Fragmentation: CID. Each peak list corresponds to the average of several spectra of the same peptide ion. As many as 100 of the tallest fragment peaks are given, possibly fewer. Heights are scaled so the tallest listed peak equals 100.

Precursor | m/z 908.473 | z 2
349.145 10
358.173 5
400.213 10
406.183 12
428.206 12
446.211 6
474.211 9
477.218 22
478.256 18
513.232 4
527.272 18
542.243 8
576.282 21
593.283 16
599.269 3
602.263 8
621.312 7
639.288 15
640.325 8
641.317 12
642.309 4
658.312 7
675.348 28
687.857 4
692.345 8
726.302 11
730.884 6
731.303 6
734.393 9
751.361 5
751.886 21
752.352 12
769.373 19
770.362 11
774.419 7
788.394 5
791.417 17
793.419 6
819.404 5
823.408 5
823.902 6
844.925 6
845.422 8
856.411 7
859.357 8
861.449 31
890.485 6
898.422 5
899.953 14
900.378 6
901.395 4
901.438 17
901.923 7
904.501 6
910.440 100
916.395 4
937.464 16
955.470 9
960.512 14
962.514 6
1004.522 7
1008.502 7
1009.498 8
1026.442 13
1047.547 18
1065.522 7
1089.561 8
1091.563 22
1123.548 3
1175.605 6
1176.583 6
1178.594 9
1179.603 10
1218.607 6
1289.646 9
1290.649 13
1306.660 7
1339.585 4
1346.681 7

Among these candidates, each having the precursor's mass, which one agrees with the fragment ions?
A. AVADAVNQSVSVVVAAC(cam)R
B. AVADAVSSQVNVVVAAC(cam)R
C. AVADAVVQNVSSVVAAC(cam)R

Result: A, AVADAVNQSVSVVVAAC(cam)R.

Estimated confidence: 99%
Assignments:
mz,ion
406.183,y3
477.218,y4
576.282,y5
675.348,y6
774.419,y7
861.449,y8
960.512,y9
1047.547,y10
1175.605,y11
1289.646,y12
823.408,y16(2+)
428.206,b5
527.272,b6
641.317,b7
769.373,b8
856.411,b9
955.470,b10
751.361,b8-H2O
752.352,b8-NH3
937.464,b10-H2O
1123.548,b12-H2O
400.213,a5
899.953,precursor-NH3(2+)
642.309,b7 13C
823.902,y16(2+) 13C
1290.649,y12 13C